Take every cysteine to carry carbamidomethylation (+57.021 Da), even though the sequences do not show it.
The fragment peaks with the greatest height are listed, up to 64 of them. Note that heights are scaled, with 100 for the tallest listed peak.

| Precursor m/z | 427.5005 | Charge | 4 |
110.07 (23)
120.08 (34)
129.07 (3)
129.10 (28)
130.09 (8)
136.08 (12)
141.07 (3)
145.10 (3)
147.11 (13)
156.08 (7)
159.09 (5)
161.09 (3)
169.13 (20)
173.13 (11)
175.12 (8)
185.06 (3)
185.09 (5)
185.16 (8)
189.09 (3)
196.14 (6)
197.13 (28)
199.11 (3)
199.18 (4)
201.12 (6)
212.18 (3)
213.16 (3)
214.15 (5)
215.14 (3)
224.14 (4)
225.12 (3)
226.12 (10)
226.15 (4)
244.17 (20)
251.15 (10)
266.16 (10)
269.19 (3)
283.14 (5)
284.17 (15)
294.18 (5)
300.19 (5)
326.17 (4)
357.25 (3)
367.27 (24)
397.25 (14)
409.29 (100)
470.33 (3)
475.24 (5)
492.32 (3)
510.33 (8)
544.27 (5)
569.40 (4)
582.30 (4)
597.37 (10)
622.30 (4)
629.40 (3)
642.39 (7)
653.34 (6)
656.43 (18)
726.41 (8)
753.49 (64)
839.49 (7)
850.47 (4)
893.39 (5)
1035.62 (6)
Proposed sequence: QLTSNKPVLESLLHK
Confidence: near certain
Next best: none in contention
Mods: none
Molecular formula: C76H131N21O23
Calculated monoisotopic mass: 1705.9727 Da
Share of listed intensity explained: 26%
Bond coverage: 9 of 14
Ions assigned: imm. H 110.07, y1-H2O 129.10, y1-NH3 130.09, y1 147.11, a2 214.15, b2-H2O 224.14, b2-NH3 225.12, y2-H2O 266.16, y2 284.17, b3-NH3 326.17, y3 397.25, y4 510.33, b5 544.27, y5 597.37, y6 726.41, y7 839.49, b8-H2O 850.47, y9 1035.62

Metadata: Species in the dataset: Spodoptera frugiperda and Trichoplusia ni. Experimental condition: strain: Sf21; material: cells; extract: tryptic peptides, high pH reversed-phase prefractionated; method: MaxQuant Andromeda peak list, HCD FTMS. Digestion: trypsin. Fragments with a clear isotope pattern were recalculated as singly charged ions.